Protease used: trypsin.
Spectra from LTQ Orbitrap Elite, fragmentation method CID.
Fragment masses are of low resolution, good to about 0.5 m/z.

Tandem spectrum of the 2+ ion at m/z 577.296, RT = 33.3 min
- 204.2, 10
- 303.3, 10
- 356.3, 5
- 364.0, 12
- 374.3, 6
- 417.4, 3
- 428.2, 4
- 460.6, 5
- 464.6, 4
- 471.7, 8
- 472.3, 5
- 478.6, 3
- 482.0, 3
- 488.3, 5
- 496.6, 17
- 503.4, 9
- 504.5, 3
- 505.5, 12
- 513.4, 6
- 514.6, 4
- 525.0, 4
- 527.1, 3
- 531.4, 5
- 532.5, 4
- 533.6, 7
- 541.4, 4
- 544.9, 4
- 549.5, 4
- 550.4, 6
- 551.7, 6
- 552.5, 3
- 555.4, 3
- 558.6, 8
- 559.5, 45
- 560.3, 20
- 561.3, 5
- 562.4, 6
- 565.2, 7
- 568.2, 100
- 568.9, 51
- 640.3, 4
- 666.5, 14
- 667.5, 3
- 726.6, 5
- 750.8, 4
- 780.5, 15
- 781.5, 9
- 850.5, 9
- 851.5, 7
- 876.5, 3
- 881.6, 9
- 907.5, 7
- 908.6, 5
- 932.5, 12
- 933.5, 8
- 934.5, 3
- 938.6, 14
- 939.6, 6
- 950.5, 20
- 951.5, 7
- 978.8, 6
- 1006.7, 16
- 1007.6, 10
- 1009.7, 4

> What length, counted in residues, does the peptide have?
Number of residues: 12.

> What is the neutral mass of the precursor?
The neutral mass is 1152.577 Da, from (m/z − 1.00728) × 2.

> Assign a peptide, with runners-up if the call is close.
SGAGTNYSLVGK
Assignment confidence: almost certain, 99%
Alternative assignments: n/a

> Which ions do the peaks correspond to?
204.2: y2
303.3: y3
503.4: y5
666.5: y6
780.5: y7
881.6: y8
938.6: y9
1009.7: y10
505.5: y10++
374.3: b5
488.3: b6
851.5: b9
950.5: b10
496.6: y10-H2O++
356.3: b5-H2O
932.5: b10-H2O
568.2: precursor-H2O++
504.5: y5 isotope
667.5: y6 isotope
781.5: y7 isotope
939.6: y9 isotope
951.5: b10 isotope

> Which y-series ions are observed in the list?
y2, y3, y5, y6, y7, y8, y9 and y10.

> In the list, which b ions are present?
b5, b6, b9 and b10.